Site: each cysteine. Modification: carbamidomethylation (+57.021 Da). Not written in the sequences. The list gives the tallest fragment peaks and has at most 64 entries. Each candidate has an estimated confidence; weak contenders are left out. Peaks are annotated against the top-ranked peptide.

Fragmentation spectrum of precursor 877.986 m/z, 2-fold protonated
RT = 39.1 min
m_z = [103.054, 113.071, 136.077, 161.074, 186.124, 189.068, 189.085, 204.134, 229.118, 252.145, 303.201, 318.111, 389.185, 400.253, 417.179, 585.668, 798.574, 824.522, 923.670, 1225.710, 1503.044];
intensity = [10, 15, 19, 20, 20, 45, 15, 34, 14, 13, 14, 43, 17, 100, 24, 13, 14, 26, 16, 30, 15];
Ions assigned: 400.253 (y4), 189.068 (b2), 318.111 (b3), 204.134 (y2), 1225.710 (y12), 824.522 (y8), 417.179 (b4), 186.124 (y2-H2O), 161.074 (a2), 389.185 (a4), 229.118 (int EV), 303.201 (y3)
Rank 1: GMEVIDTGKPITIPVGK
Certainty: high, 99%
Chemical formula: C78H135N19O24S
Theoretical neutral mass: 1753.9648 Da
Explained intensity: 75%
Bond coverage: 8 of 16
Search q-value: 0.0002
Measured neutral mass: 1753.957 Da

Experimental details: Cleaved with trypsin. Instrument used: Q Exactive HF. Fragmentation used: HCD.